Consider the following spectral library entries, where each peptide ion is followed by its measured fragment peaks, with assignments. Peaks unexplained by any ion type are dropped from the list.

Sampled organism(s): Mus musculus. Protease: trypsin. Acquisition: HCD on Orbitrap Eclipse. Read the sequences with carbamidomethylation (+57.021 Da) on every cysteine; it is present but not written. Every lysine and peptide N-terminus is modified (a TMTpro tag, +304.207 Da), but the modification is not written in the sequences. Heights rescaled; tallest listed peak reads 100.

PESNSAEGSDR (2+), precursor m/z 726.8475
112.087 ... 7% = imm(R-NH3)
157.109 ... 3% = y1-H2O
158.092 ... 15% = y1-NH3
175.119 ... 100% = y1
202.082 ... 3% = int(SN)
272.136 ... 4% = y2-H2O
273.120 ... 6% = y2-NH3
305.215 ... 14% = intact tag
417.173 ... 5% = y4-NH3
434.199 ... 26% = y4
531.310 ... 6% = b2
563.242 ... 3% = y5
634.279 ... 5% = y6
721.311 ... 5% = y7
732.384 ... 4% = b4
818.327 ... 3% = y8-NH3
922.385 ... 13% = y9
Conf.: 99%

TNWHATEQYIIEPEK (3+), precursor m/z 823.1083
110.071 ... 81% = imm(H)
136.075 ... 16% = imm(Y)
159.091 ... 13% = imm(W)
181.108 ... 7% = int(HA-CO)
209.103 ... 14% = int(HA)
231.097 ... 8% = int(TE)
240.097 ... 6% = int(EQ-H2O)
258.108 ... 12% = int(EQ)
305.214 ... 25% = intact tag
406.262 ... 23% = b1
422.225 ... 74% = b4^2
451.319 ... 63% = y1
457.743 ... 61% = b5^2
492.309 ... 8% = a2
499.262 ... 31% = b6-H2O^2
508.267 ... 33% = b6^2
520.305 ... 55% = b2
563.783 ... 22% = b7-H2O^2
572.788 ... 50% = b7^2
580.362 ... 15% = y2
627.813 ... 12% = b8-H2O^2
628.313 ... 13% = b8-H2O^2 13C
636.817 ... 42% = b8^2
677.415 ... 83% = y3
678.389 ... 46% = a3
706.384 ... 100% = b3
709.345 ... 5% = b9-H2O^2
709.839 ... 6% = b9-NH3^2
718.350 ... 16% = b9^2
788.446 ... 11% = y4-H2O
806.457 ... 16% = y4
815.448 ... 19% = a4
843.442 ... 37% = b4
914.477 ... 9% = b5
919.537 ... 7% = y5
1015.527 ... 6% = b6
Conf.: 99%

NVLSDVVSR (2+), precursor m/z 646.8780
112.087 ... 3% = imm(R-NH3)
158.092 ... 7% = y1-NH3
175.119 ... 33% = y1
187.107 ... 2% = int(VS)
245.124 ... 15% = y2-NH3
262.151 ... 9% = y2
302.134 ... 3% = int(SDV)
305.214 ... 6% = intact tag
344.193 ... 4% = y3-NH3
361.219 ... 7% = y3
391.262 ... 2% = a1
415.218 ... 4% = int(VLSD)
419.257 ... 25% = b1
442.276 ... 6% = y4-H2O
460.287 ... 100% = y4
490.330 ... 7% = a2
518.325 ... 26% = b2
558.287 ... 3% = y5-NH3
575.314 ... 6% = y5
631.409 ... 13% = b3
637.872 ... 17% = precursor-H2O^2
638.365 ... 9% = precursor-NH3^2
662.346 ... 7% = y6
718.442 ... 6% = b4
775.429 ... 13% = y7
816.442 ... 3% = b5-NH3
833.468 ... 69% = b5
874.497 ... 14% = y8
904.539 ... 4% = a6
932.535 ... 23% = b6
1031.603 ... 8% = b7
Conf.: 99%

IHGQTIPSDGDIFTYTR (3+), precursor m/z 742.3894
110.071 ... 39% = imm(H)
136.076 ... 4% = imm(Y)
157.097 ... 6% = int(PS-CO)
158.092 ... 3% = y1-NH3
167.081 ... 4% = int(PS-H2O)
175.119 ... 16% = y1
185.092 ... 7% = int(PS)
186.087 ... 5% = int(GQ)
195.088 ... 7% = int(HG)
237.123 ... 4% = int(TY-CO)
259.140 ... 9% = y2-NH3
265.118 ... 4% = int(TY)
276.167 ... 4% = y2
278.182 ... 48% = b2^2
288.083 ... 4% = int(DGD)
300.119 ... 5% = int(PSD)
305.215 ... 16% = intact tag
306.693 ... 31% = b3^2
323.147 ... 4% = int(HGQ)
357.141 ... 4% = int(PSDG)
370.723 ... 49% = b4^2
375.115 ... 8% = int(SDGD)
390.304 ... 32% = a1
412.241 ... 80% = b5-H2O^2
418.299 ... 100% = b1
421.246 ... 9% = b5^2
422.204 ... 5% = y3-NH3
439.230 ... 5% = y3
472.168 ... 29% = int(PSDGD)
527.363 ... 10% = a2
540.278 ... 6% = y4
555.358 ... 32% = b2
585.252 ... 4% = int(PSDGDI)
612.380 ... 28% = b3
687.347 ... 11% = y5
740.438 ... 9% = b4
800.431 ... 39% = y6
823.475 ... 8% = b5-H2O
841.486 ... 5% = b5
972.479 ... 29% = y8
1087.506 ... 8% = y9
1174.538 ... 13% = y10
1253.580 ... 4% = y11-H2O
1254.578 ... 5% = y11-H2O 13C
1271.590 ... 38% = y11
Conf.: 99%